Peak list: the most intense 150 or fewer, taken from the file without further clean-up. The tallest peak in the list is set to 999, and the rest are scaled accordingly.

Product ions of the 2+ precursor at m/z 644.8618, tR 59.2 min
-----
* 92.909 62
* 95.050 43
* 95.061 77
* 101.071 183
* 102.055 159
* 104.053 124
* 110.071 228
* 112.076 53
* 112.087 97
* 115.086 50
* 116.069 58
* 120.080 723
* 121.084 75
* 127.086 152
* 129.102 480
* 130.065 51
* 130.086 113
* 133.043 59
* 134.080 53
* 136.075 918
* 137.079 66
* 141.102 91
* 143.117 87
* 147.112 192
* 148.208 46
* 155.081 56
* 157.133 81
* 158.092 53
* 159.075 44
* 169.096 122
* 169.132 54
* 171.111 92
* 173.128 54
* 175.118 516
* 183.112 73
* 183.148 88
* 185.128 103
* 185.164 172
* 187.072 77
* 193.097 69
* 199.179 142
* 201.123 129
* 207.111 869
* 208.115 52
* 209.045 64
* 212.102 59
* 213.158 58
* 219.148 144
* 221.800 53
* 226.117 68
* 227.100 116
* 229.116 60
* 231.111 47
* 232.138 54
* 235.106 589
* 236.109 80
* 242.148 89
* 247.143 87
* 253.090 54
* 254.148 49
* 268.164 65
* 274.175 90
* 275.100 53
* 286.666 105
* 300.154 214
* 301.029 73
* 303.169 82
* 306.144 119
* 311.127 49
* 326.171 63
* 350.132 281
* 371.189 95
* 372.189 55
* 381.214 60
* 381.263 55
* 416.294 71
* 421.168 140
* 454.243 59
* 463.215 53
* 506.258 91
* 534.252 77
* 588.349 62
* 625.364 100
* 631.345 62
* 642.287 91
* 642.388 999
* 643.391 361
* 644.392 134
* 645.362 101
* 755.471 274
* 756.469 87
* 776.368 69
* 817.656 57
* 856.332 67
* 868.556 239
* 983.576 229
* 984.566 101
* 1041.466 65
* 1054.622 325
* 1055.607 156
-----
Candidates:
* AYADLIPELKR (confidence 0.99)
Molecular formula: C59H97N15O17; Intensity explained: 53%; Bonds covered: 7 of 10; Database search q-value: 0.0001; Protein match: Dihydroorotate dehydrogenase (pyrD, A0A0K2G972); Organism: Nitrospira moscoviensis
Labelled peaks:
* 102.055 = immonium E
* 112.087 = immonium R-NH3
* 136.075 = immonium Y
* 137.079 = immonium Y isotope
* 158.092 = y1-NH3
* 159.075 = internal-AD-CO
* 175.118 = y1
* 187.072 = internal-AD
* 201.123 = internal-DL-CO
* 207.111 = a2
* 208.115 = a2 isotope
* 227.100 = internal-PE
* 229.116 = internal-DL
* 235.106 = b2
* 236.109 = b2 isotope
* 300.154 = internal-ADL
* 306.144 = b3
* 350.132 = internal-YAD
* 416.294 = y3
* 421.168 = b4
* 463.215 = internal-YADL
* 506.258 = a5
* 534.252 = b5
* 625.364 = y5-NH3
* 642.388 = y5
* 643.391 = y5 isotope
* 644.392 = y5 2nd isotope
* 755.471 = y6
* 756.469 = y6 isotope
* 868.556 = y7
* 983.576 = y8
* 1054.622 = y9

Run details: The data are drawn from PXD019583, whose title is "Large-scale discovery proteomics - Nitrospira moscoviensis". The material is from Nitrospira moscoviensis. Experimental condition: run type: fraction series; strain: M-1; genome: NZ_CP011801.1; material: cells; medium: NOB mineral salts medium with nitrite; setting: membrane bioreactor, steady state; extract: soluble protein fraction, high pH reversed-phase fractionated; fraction: high pH fraction 4. The digestion used trypsin. The instrument used was Q Exactive.